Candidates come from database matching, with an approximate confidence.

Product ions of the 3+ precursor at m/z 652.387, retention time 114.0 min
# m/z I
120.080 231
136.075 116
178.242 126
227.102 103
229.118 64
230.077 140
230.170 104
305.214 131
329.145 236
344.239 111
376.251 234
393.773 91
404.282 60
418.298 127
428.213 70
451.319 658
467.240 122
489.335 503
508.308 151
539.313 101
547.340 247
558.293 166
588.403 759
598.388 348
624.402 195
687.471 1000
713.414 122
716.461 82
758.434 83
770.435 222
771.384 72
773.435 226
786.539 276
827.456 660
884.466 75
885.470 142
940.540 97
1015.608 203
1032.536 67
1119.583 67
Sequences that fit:
- [TMTpro]-ALVVVNDLGGDFK[TMTpro] - 0.99
Share of listed intensity explained: 69% | Source protein: Peroxisomal multifunctional enzyme type 2 (HSD17B4, P51659) | Observed mass: 1954.139 Da | Stretches of unproven order: N6-D7
Peak annotations:
* 687.471 = b4
* 588.403 = b3
* 827.456 = y5
* 451.319 = y1
* 489.335 = b2
* 598.388 = y2
* 786.539 = b5
* 329.145 = int VND
* 376.251 = b1
* 120.080 = Imm-F
* 770.435 = y4
* 1015.608 = b7
* 230.077 = int ND
* 305.214 = intact tag
* 713.414 = y3
* 940.540 = y6
* 428.213 = int VVND
* 229.118 = int DL

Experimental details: Origin (species): Homo sapiens. The sample: strain: GSC456; material: glioblastoma stem cells; health: glioblastoma; fraction: 04. The digestion used trypsin. Acquired on Orbitrap Fusion Lumos with HCD.